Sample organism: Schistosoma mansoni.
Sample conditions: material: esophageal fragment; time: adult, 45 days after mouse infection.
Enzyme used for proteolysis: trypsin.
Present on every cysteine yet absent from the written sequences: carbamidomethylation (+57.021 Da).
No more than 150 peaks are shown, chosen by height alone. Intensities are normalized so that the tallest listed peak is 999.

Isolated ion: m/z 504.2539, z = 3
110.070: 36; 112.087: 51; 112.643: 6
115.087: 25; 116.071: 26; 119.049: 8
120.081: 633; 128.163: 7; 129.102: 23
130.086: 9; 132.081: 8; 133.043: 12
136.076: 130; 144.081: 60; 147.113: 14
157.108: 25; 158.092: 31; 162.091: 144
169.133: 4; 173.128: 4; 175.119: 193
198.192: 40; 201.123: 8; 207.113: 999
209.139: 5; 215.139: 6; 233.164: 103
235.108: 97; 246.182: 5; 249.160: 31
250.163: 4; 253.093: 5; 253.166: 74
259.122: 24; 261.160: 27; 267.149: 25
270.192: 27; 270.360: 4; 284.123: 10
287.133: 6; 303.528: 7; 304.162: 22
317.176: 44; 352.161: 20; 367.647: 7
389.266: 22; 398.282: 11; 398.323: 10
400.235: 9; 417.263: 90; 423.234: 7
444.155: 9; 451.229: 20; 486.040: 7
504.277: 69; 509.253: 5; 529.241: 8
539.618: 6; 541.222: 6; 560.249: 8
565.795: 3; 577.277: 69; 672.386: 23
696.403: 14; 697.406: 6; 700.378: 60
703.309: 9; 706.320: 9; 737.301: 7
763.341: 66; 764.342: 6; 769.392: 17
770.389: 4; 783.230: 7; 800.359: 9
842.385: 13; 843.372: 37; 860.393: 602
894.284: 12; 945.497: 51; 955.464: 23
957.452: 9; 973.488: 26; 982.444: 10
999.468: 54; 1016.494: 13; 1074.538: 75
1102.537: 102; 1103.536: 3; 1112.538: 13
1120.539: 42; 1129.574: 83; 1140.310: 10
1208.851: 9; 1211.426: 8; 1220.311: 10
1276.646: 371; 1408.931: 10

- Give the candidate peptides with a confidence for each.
  SFFLRPGECLER
How sure: confident

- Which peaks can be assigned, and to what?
  immonium R-17 (112.087), immonium F (120.081), immonium C(cam) (133.043), y1-18 (157.108), y1-17 (158.092), y1 (175.119), a2 (207.113), int(FL-28) (233.164), b2 (235.108), int(FL) (261.160), int(LR) (270.192), int(PGE) (284.123), y2-17 (287.133), y2 (304.162), b5-18^2 (317.176), int(FLR) (417.263), int(PGEC) (444.155), y4-17 (560.249), y4 (577.277), y5 (706.320), y6 (763.341), y6 M+1 (764.342), y7-18 (842.385), y7-17 (843.372), y7 (860.393), y8-17 (999.468), y8 (1016.494), y9 (1129.574), y10 (1276.646)

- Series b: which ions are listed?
  b2.